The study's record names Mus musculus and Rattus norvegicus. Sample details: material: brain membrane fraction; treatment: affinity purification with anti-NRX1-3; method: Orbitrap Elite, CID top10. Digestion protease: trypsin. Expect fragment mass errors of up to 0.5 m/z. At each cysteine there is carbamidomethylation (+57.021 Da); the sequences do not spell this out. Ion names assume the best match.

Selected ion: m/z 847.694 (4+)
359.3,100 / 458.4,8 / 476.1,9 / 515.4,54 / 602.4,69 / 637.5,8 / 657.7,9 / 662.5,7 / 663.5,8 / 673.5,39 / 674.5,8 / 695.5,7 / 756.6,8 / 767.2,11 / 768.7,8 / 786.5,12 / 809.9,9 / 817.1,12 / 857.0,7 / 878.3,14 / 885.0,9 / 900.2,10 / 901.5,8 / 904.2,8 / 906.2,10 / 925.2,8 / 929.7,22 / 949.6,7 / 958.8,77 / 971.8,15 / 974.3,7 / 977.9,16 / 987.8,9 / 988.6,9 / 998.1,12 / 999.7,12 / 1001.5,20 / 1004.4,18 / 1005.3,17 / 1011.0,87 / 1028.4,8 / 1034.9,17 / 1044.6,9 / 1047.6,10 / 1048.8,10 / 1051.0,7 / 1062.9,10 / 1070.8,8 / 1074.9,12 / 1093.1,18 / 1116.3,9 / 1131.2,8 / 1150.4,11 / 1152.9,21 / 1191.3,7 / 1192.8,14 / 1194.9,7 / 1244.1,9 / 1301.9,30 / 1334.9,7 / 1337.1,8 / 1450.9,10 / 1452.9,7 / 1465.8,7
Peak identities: no ion series assigned
Candidate peptides: unidentified